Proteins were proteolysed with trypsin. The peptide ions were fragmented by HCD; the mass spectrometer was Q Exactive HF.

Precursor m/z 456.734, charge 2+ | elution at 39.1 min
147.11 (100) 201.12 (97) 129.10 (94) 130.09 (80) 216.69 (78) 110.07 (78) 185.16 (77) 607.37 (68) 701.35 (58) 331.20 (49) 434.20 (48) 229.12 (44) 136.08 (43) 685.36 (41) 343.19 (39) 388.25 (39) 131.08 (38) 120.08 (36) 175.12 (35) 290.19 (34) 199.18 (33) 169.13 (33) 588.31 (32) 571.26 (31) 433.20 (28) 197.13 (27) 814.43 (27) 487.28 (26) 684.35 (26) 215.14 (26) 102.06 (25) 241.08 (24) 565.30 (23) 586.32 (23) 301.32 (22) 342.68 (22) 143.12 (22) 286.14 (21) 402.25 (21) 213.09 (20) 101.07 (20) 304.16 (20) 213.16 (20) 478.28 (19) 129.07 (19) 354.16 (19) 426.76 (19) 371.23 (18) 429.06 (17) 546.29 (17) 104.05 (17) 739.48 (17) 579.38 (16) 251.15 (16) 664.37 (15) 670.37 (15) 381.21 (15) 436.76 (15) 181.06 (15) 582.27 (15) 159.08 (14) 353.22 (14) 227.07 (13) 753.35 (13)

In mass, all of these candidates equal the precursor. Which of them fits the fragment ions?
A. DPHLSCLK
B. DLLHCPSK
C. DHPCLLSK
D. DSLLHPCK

B fits best.

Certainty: 99%
What each peak is: y(1) +K at 147.11; y(3) +PS at 331.20; y(4) +C at 434.20; y(5) +H at 571.26; y(5)++ at 286.14; y(6) +L at 684.35; y(6)++ at 342.68; b(2) +DL at 229.12; b(5) +LHC at 582.27; y(1)-H2O at 129.10; y(1)-NH3 at 130.09; a(2) at 201.12; int LHC at 354.16; immonium H at 110.07